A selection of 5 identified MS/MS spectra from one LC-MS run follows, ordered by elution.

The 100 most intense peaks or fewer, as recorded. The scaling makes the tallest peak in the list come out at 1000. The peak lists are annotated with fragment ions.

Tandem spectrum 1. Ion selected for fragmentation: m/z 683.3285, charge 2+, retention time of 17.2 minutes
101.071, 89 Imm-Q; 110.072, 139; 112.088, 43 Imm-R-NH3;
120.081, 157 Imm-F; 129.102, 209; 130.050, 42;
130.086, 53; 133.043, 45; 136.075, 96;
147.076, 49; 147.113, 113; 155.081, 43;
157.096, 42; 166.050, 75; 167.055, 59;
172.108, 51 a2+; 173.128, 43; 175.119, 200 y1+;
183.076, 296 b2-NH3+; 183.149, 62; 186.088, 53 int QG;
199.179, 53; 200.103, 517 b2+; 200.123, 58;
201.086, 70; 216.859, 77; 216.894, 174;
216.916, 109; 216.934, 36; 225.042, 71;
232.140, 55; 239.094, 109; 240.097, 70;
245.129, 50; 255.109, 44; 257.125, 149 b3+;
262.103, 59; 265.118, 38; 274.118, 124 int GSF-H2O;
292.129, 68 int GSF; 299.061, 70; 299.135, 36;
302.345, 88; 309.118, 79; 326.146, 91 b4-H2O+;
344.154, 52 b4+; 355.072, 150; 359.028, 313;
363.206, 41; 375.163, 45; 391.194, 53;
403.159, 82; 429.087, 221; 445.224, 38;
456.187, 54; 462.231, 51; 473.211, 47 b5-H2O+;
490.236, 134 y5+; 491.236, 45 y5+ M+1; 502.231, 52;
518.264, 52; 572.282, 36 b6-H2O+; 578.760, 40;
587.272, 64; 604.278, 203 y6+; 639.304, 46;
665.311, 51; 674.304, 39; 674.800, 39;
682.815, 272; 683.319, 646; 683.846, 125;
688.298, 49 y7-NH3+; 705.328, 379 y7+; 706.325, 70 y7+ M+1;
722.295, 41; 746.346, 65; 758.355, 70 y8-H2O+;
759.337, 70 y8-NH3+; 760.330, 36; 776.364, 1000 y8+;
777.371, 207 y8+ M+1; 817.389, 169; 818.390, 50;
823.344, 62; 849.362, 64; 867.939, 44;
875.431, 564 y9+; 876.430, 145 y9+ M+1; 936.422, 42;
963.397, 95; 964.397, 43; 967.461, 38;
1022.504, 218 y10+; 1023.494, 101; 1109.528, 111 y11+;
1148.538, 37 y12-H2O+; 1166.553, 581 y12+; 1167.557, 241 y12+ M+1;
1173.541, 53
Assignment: AQGSFVATNGSGNR, near certain, 99%
Share of listed intensity explained: 51%

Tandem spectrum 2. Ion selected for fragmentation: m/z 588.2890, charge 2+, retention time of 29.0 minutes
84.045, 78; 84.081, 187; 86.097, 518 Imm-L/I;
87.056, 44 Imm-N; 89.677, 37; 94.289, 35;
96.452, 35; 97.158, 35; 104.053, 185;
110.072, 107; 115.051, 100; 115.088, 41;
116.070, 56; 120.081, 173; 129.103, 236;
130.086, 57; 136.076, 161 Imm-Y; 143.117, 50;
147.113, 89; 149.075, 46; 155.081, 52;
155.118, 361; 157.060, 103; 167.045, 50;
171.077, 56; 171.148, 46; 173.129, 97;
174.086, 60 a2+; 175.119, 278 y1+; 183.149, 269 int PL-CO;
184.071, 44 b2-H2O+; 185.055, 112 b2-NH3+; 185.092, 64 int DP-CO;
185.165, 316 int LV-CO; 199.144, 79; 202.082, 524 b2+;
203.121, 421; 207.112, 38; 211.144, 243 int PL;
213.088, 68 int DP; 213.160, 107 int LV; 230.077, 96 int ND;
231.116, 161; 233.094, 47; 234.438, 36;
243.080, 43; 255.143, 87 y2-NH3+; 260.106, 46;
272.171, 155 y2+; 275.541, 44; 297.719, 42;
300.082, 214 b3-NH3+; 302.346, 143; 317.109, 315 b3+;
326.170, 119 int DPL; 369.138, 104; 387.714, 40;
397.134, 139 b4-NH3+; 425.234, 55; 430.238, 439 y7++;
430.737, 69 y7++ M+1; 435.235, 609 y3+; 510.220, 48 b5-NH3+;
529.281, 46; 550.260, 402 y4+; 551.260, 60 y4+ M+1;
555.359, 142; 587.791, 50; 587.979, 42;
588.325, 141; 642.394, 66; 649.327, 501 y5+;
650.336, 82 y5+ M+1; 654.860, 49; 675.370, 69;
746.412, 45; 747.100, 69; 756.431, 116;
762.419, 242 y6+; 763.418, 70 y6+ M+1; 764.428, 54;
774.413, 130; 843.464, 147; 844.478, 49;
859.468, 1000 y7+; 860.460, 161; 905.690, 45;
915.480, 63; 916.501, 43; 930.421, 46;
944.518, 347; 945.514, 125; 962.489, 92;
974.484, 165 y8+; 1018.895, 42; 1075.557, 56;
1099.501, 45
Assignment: SNDPLVDYPR, near certain, 99%
Share of listed intensity explained: 56%

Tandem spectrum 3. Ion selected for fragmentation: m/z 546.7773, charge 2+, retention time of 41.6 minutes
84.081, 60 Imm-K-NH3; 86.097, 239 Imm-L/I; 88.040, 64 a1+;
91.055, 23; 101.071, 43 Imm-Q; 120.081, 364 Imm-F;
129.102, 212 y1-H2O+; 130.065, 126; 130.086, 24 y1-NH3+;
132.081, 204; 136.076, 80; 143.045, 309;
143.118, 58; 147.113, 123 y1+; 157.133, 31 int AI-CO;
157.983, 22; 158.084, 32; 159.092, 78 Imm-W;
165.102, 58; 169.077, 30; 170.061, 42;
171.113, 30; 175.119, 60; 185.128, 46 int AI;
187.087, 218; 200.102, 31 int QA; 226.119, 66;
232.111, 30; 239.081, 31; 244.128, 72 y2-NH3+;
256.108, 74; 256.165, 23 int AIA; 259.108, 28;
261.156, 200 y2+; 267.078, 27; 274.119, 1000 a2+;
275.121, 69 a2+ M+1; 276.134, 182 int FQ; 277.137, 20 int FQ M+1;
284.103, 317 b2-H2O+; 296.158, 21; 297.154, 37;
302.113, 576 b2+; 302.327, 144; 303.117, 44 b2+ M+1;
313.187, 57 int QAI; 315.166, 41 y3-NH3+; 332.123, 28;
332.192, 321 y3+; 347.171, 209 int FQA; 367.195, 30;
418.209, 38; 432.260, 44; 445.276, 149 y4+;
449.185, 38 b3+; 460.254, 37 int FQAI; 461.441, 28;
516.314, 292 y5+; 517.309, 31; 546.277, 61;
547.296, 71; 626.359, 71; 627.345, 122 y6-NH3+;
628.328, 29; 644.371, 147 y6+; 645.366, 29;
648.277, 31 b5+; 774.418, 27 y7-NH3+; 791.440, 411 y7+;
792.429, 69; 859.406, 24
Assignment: DWFQAIANK, near certain, 99%
Share of listed intensity explained: 71%

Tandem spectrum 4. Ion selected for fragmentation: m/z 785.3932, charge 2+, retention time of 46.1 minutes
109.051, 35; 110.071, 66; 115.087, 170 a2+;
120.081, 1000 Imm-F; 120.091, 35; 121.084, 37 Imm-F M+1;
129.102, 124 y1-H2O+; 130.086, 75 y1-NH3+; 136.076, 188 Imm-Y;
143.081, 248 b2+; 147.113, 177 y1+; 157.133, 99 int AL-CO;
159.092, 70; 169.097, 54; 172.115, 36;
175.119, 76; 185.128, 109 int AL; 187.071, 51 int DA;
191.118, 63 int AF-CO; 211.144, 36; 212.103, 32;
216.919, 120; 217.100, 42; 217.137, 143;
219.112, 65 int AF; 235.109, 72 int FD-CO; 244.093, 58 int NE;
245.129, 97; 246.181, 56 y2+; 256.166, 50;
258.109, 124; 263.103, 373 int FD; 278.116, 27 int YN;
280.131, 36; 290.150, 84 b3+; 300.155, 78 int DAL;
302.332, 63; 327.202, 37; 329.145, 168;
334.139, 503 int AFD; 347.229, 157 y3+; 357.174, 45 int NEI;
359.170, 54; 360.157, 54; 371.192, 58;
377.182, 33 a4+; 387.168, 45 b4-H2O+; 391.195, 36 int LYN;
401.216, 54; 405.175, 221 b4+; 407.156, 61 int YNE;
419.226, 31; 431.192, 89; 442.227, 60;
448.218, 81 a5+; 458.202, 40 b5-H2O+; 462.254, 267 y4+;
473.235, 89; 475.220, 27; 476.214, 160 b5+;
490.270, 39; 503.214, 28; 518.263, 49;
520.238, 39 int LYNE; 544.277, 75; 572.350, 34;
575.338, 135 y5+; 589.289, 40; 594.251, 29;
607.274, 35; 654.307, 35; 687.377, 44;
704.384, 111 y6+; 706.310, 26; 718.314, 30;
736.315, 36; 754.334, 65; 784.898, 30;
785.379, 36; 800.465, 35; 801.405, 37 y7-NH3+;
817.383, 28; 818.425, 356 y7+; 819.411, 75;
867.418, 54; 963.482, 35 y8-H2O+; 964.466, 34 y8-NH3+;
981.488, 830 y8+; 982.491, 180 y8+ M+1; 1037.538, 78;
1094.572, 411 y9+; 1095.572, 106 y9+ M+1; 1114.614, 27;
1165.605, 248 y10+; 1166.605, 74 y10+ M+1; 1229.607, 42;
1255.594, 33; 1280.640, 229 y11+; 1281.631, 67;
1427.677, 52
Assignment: AAFDALYNEIDTVK, near certain, 99%
Share of listed intensity explained: 72%

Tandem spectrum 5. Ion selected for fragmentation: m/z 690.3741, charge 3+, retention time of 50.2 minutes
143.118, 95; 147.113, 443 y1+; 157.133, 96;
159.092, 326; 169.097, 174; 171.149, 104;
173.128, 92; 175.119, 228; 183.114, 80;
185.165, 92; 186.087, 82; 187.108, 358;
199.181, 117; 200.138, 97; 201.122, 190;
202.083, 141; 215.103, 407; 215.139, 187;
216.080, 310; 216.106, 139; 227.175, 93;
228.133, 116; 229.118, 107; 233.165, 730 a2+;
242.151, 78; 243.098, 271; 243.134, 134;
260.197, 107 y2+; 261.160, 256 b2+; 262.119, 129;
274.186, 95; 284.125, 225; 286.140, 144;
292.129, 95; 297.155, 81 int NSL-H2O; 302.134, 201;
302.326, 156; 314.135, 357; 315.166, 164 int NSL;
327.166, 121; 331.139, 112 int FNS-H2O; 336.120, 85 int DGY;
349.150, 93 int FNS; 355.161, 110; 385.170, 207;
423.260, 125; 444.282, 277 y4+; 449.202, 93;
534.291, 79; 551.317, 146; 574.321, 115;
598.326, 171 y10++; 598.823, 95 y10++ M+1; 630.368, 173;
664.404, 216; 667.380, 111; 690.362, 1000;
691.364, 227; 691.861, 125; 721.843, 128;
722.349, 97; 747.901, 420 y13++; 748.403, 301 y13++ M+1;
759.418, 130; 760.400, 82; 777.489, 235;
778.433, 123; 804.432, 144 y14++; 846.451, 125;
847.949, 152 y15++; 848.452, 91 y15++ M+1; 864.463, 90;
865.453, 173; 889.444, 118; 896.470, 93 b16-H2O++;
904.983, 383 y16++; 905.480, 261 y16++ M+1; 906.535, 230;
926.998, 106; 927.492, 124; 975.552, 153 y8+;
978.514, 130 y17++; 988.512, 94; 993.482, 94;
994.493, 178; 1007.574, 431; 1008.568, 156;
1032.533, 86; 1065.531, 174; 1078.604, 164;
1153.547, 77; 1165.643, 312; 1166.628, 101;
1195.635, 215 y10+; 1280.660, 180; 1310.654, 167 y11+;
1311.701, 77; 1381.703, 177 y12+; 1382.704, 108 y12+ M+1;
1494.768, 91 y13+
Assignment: IFNSLLADGYFERVPSIK, near certain, 99%
Share of listed intensity explained: 31%

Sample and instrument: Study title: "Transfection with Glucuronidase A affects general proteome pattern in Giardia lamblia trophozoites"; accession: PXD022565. Taxonomy: Giardia duodenalis assemblage B. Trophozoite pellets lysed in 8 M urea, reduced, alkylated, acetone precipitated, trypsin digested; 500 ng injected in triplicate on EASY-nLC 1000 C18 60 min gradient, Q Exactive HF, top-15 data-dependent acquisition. Sample conditions: strain: WBC6; material: trophozoites; genotype: wild type (untransfected); medium: modified TYI-S-33. Proteins were subjected to digestion with trypsin. The spectra come from Q Exactive HF, and fragmentation was by HCD.